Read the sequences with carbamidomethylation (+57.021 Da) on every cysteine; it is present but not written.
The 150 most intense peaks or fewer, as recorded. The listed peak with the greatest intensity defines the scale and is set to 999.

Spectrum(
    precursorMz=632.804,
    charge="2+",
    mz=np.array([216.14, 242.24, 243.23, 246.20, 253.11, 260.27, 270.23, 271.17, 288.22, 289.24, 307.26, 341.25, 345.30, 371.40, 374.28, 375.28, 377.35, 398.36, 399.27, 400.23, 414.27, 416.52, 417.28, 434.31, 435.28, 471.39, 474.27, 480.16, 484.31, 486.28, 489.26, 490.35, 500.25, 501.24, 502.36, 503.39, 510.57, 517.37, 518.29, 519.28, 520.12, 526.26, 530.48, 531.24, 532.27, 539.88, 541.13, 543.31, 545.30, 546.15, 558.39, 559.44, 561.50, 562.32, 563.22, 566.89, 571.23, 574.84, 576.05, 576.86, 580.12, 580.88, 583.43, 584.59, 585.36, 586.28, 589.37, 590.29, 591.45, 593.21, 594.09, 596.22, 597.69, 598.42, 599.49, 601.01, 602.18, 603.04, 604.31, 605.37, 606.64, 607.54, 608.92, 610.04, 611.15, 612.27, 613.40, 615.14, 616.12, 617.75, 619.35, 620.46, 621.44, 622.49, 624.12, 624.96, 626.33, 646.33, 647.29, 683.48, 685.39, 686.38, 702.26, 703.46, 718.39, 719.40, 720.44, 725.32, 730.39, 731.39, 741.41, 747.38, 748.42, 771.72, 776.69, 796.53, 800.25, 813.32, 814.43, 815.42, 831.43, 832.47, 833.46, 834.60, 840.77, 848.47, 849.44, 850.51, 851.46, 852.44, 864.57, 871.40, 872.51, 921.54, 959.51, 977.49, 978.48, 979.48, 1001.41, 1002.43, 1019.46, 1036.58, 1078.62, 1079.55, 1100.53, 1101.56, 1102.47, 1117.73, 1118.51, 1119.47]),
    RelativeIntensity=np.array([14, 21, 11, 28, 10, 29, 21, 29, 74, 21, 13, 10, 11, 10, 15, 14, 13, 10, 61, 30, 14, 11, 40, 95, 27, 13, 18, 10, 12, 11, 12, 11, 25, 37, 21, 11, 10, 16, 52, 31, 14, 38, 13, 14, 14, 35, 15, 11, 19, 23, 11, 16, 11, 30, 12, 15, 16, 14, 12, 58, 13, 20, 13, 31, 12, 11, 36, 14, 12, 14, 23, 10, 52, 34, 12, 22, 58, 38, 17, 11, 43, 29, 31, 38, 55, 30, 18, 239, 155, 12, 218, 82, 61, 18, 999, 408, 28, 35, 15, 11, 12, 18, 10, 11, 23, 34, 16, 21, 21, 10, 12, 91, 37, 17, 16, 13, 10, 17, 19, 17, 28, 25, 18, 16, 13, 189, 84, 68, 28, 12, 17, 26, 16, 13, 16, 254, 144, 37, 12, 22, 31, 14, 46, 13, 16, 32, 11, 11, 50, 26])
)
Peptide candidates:
#1 WTETQGQGMVK 99%
Formula: C54H85N15O18S
Bond coverage: 9 of 10
Precursor neutral mass: 1263.593 Da
Peak identities:
y2: 246.20
a2: 260.27
b2-H2O: 270.23
b2: 288.22
b3-H2O: 399.27
y4: 434.31
y4 13C: 435.28
b4-H2O: 500.25
b4: 518.29
y5: 562.32
y5 13C: 563.22
y6: 619.35
y6 13C: 620.46
parent-H2O^2: 624.12
b5: 646.33
b5 13C: 647.29
y7-NH3: 730.39
y7-NH3 13C: 731.39
y7: 747.38
y7 13C: 748.42
y8: 848.47
y8 13C: 849.44
b8-NH3: 871.40
b8-NH3 13C: 872.51
y9: 977.49
y9 13C: 978.48
b9-NH3: 1002.43
b9: 1019.46
y10: 1078.62
y10 13C: 1079.55
b10-NH3: 1101.56
b10-NH3 13C: 1102.47
b10: 1118.51
b10 13C: 1119.47

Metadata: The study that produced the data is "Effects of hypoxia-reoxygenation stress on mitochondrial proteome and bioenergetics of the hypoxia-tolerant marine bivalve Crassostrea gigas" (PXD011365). This sample is of Magallana gigas origin. Experimental condition: material: gill mitochondria; extract: phosphoprotein-enriched mitochondrial proteins. The digestion used trypsin. Low-resolution MS/MS; allow 0.5 m/z on fragment masses.